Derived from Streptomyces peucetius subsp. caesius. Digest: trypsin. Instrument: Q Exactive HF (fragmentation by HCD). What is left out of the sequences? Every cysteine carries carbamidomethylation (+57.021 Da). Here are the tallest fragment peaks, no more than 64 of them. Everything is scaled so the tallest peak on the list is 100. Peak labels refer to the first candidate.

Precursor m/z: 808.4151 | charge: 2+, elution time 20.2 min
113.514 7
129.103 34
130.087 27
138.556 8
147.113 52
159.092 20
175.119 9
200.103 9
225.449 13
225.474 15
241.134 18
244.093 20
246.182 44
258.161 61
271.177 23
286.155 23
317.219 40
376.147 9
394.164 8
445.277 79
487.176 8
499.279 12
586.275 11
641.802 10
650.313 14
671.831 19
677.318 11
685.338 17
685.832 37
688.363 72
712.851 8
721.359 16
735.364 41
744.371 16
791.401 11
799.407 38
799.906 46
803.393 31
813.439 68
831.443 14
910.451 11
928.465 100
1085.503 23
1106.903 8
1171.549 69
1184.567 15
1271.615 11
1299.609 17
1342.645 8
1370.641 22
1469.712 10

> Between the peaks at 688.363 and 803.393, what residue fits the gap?
A residue mass of 115.027, that of asparagine (N) with deamidation, matches the observed gap of 115.030.

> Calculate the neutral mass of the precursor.
Computed: 1614.816 Da. Method: (m/z − 1.00728) × 2.

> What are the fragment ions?
129.103,y1-H2O
130.087,y1-NH3
147.113,y1
159.092,Imm-W
200.103,GAA internal
244.093,N[Deamidated]GA internal
246.182,y2
258.161,a2
286.155,b2
317.219,y3
445.277,y5
499.279,b4
586.275,b11^2
641.802,b13-NH3^2
650.313,b13^2
677.318,b14-NH3^2
685.338,b6
685.832,b14^2
688.363,y8
735.364,b15^2
799.407,parent-H2O^2
799.906,parent-NH3^2
803.393,y9
813.439,b7
910.451,b8-H2O
928.465,b8
1171.549,b11
1271.615,a13
1299.609,b13
1342.645,a14
1370.641,b14
1469.712,b15

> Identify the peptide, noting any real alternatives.
WVGRGEKN[Deamidated]GADGAAVK
Probability correct: 99%